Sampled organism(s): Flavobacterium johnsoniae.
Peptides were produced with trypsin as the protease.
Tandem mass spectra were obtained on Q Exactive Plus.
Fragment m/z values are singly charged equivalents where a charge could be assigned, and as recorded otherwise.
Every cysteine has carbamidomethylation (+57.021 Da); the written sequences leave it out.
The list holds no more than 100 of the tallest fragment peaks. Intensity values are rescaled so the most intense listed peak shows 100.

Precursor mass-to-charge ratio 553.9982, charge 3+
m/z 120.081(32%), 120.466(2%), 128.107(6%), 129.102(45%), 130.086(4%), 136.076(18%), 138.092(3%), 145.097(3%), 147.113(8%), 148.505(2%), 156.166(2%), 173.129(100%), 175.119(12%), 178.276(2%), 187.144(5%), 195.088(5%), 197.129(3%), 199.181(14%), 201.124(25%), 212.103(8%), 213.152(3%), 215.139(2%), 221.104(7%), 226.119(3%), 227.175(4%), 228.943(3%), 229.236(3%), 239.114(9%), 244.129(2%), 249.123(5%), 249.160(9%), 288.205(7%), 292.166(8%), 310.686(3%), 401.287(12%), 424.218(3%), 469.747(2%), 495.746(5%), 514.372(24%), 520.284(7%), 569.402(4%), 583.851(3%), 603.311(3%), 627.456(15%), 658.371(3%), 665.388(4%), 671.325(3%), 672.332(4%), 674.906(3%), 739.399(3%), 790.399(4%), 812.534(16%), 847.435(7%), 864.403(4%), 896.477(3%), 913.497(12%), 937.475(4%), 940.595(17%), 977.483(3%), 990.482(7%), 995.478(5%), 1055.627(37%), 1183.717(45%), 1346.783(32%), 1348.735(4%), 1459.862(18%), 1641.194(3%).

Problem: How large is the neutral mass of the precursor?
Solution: Mass (neutral) 1658.973 Da, computed as (m/z − 1.00728) × 3.

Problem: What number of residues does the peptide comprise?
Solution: It contains 14 residues.

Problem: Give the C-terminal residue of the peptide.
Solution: Arginine, symbol R.

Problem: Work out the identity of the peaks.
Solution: {"136.076": "Imm-Y", "173.129": "a2", "175.119": "y1", "199.181": "internal II-CO", "201.124": "b2", "227.175": "internal II", "244.129": "internal KD", "288.205": "y2", "292.166": "internal YK", "401.287": "y3", "514.372": "y4", "583.851": "y10-NH3++", "627.456": "y5", "665.388": "y11-NH3++", "812.534": "y7", "940.595": "y8", "1055.627": "y9", "1183.717": "y10", "1346.783": "y11", "1459.862": "y12"}

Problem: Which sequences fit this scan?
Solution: SIIYKDQGQILLLR 99%

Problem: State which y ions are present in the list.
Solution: y1, y2, y3, y4, y5, y7, y8, y9, y10, y11 and y12.

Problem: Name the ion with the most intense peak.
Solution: m/z 173.129 = a2; the first 2 residues (SI), charge 1+, minus CO.

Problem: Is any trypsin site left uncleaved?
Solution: Missed cleavage count: 1; located after K5.

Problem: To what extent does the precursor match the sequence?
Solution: Theory gives m/z 553.9979; the error is then +0.5 ppm.